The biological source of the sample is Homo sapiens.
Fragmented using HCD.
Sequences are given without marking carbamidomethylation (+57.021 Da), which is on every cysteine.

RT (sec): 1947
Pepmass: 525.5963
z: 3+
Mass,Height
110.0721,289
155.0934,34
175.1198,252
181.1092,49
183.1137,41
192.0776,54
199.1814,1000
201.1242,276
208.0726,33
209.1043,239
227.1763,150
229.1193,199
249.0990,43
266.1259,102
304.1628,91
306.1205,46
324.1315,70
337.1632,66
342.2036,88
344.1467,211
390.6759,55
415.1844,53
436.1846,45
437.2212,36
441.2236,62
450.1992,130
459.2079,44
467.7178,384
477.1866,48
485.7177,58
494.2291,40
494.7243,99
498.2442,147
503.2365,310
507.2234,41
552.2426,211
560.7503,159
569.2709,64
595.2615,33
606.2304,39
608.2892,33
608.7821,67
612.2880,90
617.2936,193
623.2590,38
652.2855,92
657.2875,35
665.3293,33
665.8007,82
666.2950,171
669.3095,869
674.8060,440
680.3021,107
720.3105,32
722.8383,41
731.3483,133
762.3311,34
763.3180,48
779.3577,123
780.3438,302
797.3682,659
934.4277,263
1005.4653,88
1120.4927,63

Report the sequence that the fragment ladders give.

A precursor at m/z 525.5963 with charge 3+ means a neutral mass of 1573.767 Da.

With water plus a proton (19.018) as the starting point, the y ladder from the C-terminus reads:
y1 175.1198: +156.1020 = R
y2 304.1628: +129.0430 = E
y3 441.2236: +137.0608 = H
y4 498.2442: +57.0206 = G
y5 612.2880: +114.0438 = N
y6 669.3095: +57.0215 = G
y7 797.3682: +128.0587 = Q
y8 934.4277: +137.0595 = H
y9 1005.4653: +71.0376 = A
y10 1120.4927: +115.0274 = D
MH+ - last y ion: 454.28 = a gap of unknown composition

b series (read from the N-terminus; start 1.007, a proton):
b2 227.1763: +226.1690 = maybe L/I + L/I
b3 342.2036: +115.0273 = D

Joining the ladders at b 342.2036 and y 1120.4927: 113.09 = L/I

Partial sequence: [gap 226.1690]DLDAHQGNGHER. Leu and Ile weigh the same, so both are written L.

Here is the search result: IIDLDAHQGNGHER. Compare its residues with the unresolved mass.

Gap 226.1690 -> II (226.168)
Peptide mass: 1573.760 Da (calculated).

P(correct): 99%
Peaks accounted for:
H immonium 110.07
y1 175.12
int AH-CO 181.11
a2 199.18
int ID-CO 201.12
int AH 209.10
b2 227.18
int ID 229.12
int HQ 266.13
y2 304.16
int DAH 324.13
int AHQ 337.16
b3 342.20
int DLD 344.15
y7-NH3++ 390.68
int DLDA 415.18
y3 441.22
y8-NH3++ 459.21
y8++ 467.72
y9-H2O++ 494.23
y9-NH3++ 494.72
y4 498.24
y9++ 503.24
y10-NH3++ 552.24
y10++ 560.75
y5-NH3 595.26
y11-H2O++ 608.29
y11-NH3++ 608.78
y5 612.29
y11++ 617.29
y6-NH3 652.29
y12-H2O++ 665.80
y12-NH3++ 666.30
y6 669.31
y12++ 674.81
y13-NH3++ 722.84
y13++ 731.35
y7-H2O 779.36
y7-NH3 780.34
y7 797.37
y8 934.43
y9 1005.47
y10 1120.49